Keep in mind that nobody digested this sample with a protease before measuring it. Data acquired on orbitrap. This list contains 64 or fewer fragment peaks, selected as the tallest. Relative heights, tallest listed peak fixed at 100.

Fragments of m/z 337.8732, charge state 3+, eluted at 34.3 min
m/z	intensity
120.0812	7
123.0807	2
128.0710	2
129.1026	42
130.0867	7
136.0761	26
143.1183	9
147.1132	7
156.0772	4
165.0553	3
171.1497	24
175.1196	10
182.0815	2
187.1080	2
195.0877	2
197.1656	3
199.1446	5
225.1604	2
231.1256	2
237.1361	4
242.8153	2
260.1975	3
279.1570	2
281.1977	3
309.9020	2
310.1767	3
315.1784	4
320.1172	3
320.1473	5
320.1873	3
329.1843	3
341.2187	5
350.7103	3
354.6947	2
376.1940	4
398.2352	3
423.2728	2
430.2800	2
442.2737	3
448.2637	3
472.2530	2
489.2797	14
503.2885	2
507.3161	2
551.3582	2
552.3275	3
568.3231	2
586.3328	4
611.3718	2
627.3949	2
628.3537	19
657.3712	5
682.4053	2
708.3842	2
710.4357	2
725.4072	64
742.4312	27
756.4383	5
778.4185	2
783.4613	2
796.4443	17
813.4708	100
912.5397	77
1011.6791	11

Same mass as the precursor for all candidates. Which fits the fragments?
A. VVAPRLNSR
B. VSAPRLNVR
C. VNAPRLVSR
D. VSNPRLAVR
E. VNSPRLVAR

VVAPRLNSR, candidate A.

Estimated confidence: almost certain, 99%
What each peak is: y1 at 175.1196; y3 at 376.1940; y4 at 489.2797; y6 at 742.4312; y7 at 813.4708; y8 at 912.5397; b2 at 199.1446; y4-NH3 at 472.2530; y5-NH3 at 628.3537; y6-NH3 at 725.4072; y7-NH3 at 796.4443; y7-H2O++ at 398.2352; y8-NH3++ at 448.2637; a2 at 171.1497; int(PRLNS) at 568.3231